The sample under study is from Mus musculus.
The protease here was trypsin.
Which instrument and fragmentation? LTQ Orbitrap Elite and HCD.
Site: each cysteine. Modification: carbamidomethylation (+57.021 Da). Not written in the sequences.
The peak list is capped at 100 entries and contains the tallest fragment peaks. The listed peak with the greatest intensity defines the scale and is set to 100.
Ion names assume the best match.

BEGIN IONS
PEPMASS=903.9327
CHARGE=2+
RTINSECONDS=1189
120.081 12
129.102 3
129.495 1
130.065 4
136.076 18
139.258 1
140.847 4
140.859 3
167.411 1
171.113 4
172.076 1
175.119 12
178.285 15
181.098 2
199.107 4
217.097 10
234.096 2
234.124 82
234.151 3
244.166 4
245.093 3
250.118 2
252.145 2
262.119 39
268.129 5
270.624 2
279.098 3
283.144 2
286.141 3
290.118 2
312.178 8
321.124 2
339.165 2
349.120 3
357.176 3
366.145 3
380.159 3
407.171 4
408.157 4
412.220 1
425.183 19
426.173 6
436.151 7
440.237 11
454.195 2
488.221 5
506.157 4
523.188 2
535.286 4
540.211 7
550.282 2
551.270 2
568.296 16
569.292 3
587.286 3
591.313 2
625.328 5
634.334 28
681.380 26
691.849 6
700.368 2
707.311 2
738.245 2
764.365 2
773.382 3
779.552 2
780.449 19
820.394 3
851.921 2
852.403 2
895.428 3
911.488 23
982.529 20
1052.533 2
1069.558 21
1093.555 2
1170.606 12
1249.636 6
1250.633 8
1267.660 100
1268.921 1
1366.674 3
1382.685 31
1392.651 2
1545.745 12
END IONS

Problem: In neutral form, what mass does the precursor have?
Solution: From (m/z − 1.00728) × 2 we get 1805.851 Da.

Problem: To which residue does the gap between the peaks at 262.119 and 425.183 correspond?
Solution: The residue mass of tyrosine (Y) is 163.063, which matches the gap of 163.064.

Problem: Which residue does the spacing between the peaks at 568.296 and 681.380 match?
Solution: The distance between the peaks is 113.084, which fits the residue mass of leucine or isoleucine (L/I), 113.084.

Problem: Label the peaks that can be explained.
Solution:
175.119,y(1) +R
312.178,y(2) +H
440.237,y(3) +Q
568.296,y(4) +Q
681.380,y(5) +L
780.449,y(6) +V
911.488,y(7) +M
982.529,y(8) +A
1069.558,y(9) +S
535.286,y(9)^2
1170.606,y(10) +T
1267.660,y(11) +P
634.334,y(11)^2
1382.685,y(12) +D
691.849,y(12)^2
1545.745,y(13) +Y
773.382,y(13)^2
262.119,b(2) +NF
425.183,b(3) +Y
540.211,b(4) +D
550.282,y(4)-H2O
551.270,y(4)-NH3
1052.533,y(9)-NH3
1250.633,y(11)-NH3
625.328,y(11)-H2O^2
245.093,b(2)-NH3
407.171,b(3)-H2O
408.157,b(3)-NH3
523.188,b(4)-NH3
234.124,a(2)
895.428,prec-NH3^2
171.113,internal PT-CO
181.098,internal PT-H2O
199.107,internal PT
268.129,internal PTS-H2O
279.098,internal YD
286.141,internal PTS
290.118,internal SAM
357.176,internal PTSA
488.221,internal PTSAM
587.286,internal PTSAMV
120.081,F immonium
136.076,Y immonium

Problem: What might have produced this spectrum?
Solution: {"NFYDPTSAMVLQQHR": 0.99}

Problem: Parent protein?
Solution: Piwi-like protein 2 (Piwil2, Q8CDG1), residues 340 to 354.

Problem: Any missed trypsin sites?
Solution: Missed sites: 0.